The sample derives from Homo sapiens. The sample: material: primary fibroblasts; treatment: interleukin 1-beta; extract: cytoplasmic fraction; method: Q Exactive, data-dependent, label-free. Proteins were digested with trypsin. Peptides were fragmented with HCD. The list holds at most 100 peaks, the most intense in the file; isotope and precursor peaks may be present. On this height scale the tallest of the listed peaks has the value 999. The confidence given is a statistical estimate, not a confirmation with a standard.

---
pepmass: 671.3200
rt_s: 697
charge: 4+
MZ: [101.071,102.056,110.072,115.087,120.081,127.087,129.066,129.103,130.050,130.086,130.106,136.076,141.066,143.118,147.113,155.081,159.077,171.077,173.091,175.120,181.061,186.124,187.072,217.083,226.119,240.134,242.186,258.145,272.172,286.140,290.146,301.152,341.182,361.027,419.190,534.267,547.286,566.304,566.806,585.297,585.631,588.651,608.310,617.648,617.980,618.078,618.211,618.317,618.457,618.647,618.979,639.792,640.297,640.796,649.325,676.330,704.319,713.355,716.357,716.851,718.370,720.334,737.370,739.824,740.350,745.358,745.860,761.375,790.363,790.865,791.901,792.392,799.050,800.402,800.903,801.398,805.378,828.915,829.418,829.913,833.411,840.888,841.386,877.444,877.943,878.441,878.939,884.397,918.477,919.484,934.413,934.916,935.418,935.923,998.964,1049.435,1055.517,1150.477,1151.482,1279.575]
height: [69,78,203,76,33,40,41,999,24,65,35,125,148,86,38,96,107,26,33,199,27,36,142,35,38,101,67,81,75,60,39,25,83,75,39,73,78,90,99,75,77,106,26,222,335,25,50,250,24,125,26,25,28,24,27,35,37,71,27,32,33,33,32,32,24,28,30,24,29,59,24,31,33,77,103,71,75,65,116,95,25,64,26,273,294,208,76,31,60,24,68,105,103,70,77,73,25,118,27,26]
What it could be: {"ADTN[Deamidated]GIIKTSTTAEKTDEEEKEDR": "99%"}
Modifications: deamidation on N4 | Monoisotopic mass: 2681.2515 Da | Precursor error: -0.2 ppm | Share of listed intensity explained: 22% | Bond coverage: 20 of 23 | Protein match: ATP-dependent RNA helicase DDX19A (DDX19A, Q9NUU7) | Position in protein: 32-55 | Taxon: Homo sapiens | Measured neutral mass: 2681.251 Da
Marked peaks:
m/z 102.056: imm E
m/z 159.077: a(2)
m/z 175.120: y(1)
m/z 187.072: b(2)
m/z 286.140: int(N[Deamidated]GI)
m/z 290.146: y(2)
m/z 419.190: y(3)
m/z 547.286: y(4)
m/z 639.792: y(10) 2+
m/z 640.297: y(10) 2+ iso1
m/z 640.796: y(10) 2+ iso2
m/z 676.330: y(5)
m/z 704.319: y(11) 2+
m/z 739.824: y(12) 2+
m/z 790.363: y(13) 2+
m/z 799.050: y(21) 3+
m/z 805.378: y(6)
m/z 840.888: y(14) 2+
m/z 841.386: y(14) 2+ iso1
m/z 884.397: y(15) 2+
m/z 934.413: y(7)
m/z 934.916: y(16) 2+
m/z 935.418: y(16) 2+ iso1
m/z 935.923: y(16) 2+ iso2
m/z 998.964: y(17) 2+
m/z 1049.435: y(8)
m/z 1055.517: y(18) 2+
m/z 1150.477: y(9)
m/z 1151.482: y(9) iso1